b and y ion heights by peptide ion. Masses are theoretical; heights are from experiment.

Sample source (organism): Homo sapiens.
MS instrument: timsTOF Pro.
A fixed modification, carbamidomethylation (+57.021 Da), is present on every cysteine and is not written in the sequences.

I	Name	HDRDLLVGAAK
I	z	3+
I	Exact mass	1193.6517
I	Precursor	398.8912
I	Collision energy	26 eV
# mz;Abund;label
218.150;52.8;y2
262.614;100.0;b4(2+)
289.187;44.6;y3
319.156;30.6;b5(2+)
346.208;23.8;y4
375.698;80.8;b6(2+)
409.194;12.4;b3
425.233;49.7;b7(2+)
445.277;14.0;y5
453.743;50.2;b8(2+)
489.262;5.2;b9(2+)
524.221;54.9;b4
529.304;43.0;y10(2+)
558.361;12.4;y6
637.305;68.4;b5
750.389;81.9;b6
849.458;5.7;b7
906.479;37.3;b8
977.516;32.6;b9

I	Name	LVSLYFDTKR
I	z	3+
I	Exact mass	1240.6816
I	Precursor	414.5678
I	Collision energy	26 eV
# mz;Abund;label
213.160;11.8;b2
303.214;36.0;y2
333.682;51.1;y5(2+)
404.262;34.4;y3
415.214;26.9;y6(2+)
471.756;69.3;y7(2+)
519.289;51.6;y4
534.292;51.1;b9(2+)
666.357;100.0;y5
829.420;60.7;y6
1029.536;21.0;y8

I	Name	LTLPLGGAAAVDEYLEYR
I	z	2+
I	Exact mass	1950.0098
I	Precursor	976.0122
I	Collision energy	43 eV
# mz;Abund;label
338.182;75.0;y2
425.276;37.5;b4
538.360;30.6;b5
580.309;58.3;y4
595.381;37.5;b6
652.403;91.7;b7
723.440;66.7;b8
743.372;62.5;y5
794.477;56.9;b9
872.415;76.4;y6
964.583;87.5;b11
987.442;38.9;y7
1079.609;27.8;b12
1086.510;54.2;y8
1157.547;100.0;y9
1208.652;31.9;b13
1228.584;66.7;y10
1299.622;29.2;y11
1356.643;45.8;y12
1413.664;34.7;y13